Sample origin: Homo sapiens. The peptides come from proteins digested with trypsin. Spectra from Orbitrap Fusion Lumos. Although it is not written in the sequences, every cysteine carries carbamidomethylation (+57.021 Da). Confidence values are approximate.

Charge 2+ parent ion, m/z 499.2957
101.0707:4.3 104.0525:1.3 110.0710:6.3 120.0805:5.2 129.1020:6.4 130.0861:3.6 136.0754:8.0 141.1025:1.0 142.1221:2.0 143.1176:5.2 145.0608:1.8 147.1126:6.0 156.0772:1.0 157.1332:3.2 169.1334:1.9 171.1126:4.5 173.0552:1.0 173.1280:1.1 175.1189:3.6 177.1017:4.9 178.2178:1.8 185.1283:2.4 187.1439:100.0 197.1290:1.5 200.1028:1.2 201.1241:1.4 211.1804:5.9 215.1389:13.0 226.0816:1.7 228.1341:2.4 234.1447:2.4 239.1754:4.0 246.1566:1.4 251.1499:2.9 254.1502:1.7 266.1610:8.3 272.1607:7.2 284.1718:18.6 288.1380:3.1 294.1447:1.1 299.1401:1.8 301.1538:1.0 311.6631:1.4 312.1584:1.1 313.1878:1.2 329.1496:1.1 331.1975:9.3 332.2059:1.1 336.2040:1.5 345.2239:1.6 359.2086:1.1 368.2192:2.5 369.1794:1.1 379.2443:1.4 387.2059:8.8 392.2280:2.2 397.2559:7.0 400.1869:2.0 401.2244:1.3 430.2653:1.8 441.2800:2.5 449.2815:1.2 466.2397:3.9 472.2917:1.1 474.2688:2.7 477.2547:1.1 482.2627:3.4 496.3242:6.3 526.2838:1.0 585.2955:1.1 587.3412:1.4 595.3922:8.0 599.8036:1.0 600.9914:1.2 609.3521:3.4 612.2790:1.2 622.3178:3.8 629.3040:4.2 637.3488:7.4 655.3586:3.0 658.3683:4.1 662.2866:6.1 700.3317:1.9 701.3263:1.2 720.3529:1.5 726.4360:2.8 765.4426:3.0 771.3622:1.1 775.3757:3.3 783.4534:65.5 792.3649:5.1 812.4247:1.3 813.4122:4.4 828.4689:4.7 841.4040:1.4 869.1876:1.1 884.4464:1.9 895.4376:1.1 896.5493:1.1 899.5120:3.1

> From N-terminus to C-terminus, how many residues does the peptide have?
Length: 9 residues.

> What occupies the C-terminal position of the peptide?
Lysine, written K.

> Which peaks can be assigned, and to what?
  147.1126 y1 +K
  284.1718 y2 +H
  397.2559 y3 +I
  496.3242 y4 +V
  595.3922 y5 +V
  726.4360 y6 +M
  783.4534 y7 +G
  392.2280 y7++
  215.1389 b2 +TI
  272.1607 b3 +G
  129.1020 y1-H2O
  130.0861 y1-NH3
  266.1610 y2-H2O
  379.2443 y3-H2O
  197.1290 b2-H2O
  254.1502 b3-H2O
  187.1439 a2
  143.1176 IG-CO internal
  171.1126 IG internal
  251.1499 IH internal
  288.1380 GMV internal
  387.2059 GMVV internal
  401.2244 IGMV internal
  104.0525 immonium M
  110.0710 immonium H

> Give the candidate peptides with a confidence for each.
{"TIGMVVIHK": "99%"}

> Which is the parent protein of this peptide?
N(4)-(beta-N-acetylglucosaminyl)-L-asparaginase (AGA, P20933), residues 206 to 214.

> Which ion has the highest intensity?
m/z 187.1439 is labelled a2, which refers to the first 2 residues (TI), charge 1+, minus CO.

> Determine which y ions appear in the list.
y1, y2, y3, y4, y5, y6 and y7.